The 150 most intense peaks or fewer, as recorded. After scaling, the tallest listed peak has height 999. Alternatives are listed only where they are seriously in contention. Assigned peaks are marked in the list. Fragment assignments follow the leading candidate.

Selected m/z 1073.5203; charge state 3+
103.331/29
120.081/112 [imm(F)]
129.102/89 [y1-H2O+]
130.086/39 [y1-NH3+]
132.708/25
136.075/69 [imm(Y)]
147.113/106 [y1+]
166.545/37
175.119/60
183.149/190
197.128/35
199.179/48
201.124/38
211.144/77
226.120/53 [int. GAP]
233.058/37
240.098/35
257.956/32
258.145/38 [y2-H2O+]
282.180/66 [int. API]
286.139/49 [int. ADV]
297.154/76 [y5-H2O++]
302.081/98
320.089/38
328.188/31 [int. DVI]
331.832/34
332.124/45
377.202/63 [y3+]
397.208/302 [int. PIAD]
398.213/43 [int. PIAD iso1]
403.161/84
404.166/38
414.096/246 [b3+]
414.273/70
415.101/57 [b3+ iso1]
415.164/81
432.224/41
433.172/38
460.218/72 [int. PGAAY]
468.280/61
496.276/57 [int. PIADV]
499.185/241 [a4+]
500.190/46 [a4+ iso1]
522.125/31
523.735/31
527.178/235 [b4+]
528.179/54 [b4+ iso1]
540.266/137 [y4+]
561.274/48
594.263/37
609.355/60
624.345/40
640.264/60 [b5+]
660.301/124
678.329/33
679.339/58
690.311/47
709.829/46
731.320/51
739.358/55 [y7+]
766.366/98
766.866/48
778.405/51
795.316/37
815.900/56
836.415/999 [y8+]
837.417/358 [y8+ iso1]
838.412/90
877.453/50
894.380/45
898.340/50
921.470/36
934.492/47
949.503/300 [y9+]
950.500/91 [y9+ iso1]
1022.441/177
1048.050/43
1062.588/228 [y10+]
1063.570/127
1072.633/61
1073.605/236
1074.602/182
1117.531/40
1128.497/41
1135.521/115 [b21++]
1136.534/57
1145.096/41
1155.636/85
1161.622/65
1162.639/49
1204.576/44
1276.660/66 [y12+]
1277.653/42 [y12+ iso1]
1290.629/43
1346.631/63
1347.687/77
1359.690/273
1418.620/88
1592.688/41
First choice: DC(+47.98)FIIYQGHHGDVGAPIADVILPGAAYTEK
Certainty: 40%
Measured neutral mass: 3217.539 Da

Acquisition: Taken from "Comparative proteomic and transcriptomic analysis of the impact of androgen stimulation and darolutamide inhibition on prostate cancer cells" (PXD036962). The sample comes from Homo sapiens. Sample conditions: strain: VCaP; material: prostate cancer cell line. Cleavage enzyme: trypsin. The instrument was Q Exactive Plus, and the fragmentation method was HCD.